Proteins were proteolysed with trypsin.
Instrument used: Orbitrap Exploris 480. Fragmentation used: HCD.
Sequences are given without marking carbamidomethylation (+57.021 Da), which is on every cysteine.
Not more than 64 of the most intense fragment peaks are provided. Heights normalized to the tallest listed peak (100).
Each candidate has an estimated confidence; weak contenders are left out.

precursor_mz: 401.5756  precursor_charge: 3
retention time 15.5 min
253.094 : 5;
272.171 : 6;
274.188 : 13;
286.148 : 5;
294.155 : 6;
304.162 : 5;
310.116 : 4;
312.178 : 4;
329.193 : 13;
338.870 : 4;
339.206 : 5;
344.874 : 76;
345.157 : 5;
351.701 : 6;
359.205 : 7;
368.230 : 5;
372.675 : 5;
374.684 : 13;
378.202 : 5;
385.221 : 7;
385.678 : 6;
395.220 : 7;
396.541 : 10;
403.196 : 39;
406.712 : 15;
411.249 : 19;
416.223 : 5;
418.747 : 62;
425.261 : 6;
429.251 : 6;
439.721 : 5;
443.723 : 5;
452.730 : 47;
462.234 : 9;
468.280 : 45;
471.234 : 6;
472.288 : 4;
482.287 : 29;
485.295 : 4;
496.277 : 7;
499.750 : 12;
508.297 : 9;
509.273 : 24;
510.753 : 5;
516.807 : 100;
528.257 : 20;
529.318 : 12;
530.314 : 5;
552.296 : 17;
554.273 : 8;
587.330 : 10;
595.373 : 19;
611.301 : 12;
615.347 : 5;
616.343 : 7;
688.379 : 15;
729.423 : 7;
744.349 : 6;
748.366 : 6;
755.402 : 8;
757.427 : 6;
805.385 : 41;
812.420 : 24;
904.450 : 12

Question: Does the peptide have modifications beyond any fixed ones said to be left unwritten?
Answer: No modification to report.

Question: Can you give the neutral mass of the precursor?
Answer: Evaluating 3 × (m/z − 1.00728) gives 1201.705 Da.

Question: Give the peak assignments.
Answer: 329.193 = y3 +PGR, 485.295 = y4 +R, 418.747 = y7++ +TIH, 516.807 = y9++ +PV, 344.874 = y9+++, 468.280 = b5, 508.297 = y9-NH3++, 429.251 = b8-NH3++

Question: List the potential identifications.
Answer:
1. GLPVTIHRPGR (prob. 0.98)
Probable co-eluting peptide: FGGEGCLAHVR [z=3] - 274.188 = y2, 411.249 = y3, 482.287 = y4, 755.402 = y6, 812.420 = y7